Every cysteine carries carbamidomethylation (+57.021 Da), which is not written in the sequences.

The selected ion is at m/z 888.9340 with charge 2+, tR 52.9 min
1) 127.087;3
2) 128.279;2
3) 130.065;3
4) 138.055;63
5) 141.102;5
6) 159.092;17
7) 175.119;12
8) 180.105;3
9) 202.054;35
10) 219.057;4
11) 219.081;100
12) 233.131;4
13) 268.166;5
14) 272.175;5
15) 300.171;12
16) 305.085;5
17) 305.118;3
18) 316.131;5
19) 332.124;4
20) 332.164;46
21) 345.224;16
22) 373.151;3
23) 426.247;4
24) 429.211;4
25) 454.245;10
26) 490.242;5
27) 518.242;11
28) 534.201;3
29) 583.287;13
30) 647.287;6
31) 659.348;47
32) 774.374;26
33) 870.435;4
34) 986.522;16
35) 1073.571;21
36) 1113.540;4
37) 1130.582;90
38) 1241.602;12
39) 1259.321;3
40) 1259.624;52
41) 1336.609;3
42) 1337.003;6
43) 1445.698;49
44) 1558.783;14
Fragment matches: 159.092 is W immonium, 175.119 is y1, 219.081 is b2, 268.166 is b3-CH4SO, 272.175 is int IW-CO, 300.171 is int IW, 316.131 is int WE, 332.164 is b3, 345.224 is y3, 373.151 is int WEG, 429.211 is int IWE, 454.245 is b4-CH4SO, 518.242 is b4, 583.287 is b5-CH4SO, 647.287 is b5, 659.348 is y6, 774.374 is y7, 870.435 is y8-NH3, 986.522 is y9, 1130.582 is y11, 1241.602 is y12-H2O, 1259.624 is y12, 1445.698 is y13, 1558.783 is y14
Rank 1: AM(ox)IWEGSVLDANEGIR
Estimated probability: 0.99
Modifications: oxidation on M2; Formula: C76H121N21O26S; Theoretical neutral mass: 1775.8512 Da; Observed mass: 1775.853 Da; Order not shown by the fragments: A1-M2, G6-S7, V8-L9, A11-E13, G14-I15

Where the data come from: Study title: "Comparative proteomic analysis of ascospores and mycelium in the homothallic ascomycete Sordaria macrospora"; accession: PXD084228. This one is from Sordaria macrospora. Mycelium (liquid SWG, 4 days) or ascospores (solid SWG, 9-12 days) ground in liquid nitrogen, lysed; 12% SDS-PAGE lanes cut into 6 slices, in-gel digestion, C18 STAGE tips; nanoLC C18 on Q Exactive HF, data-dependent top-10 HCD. Experimental condition: genotype: wild type; medium: SWG medium. Digestion of the proteins employed trypsin. MS2 spectra: HCD, acquired on Q Exactive HF.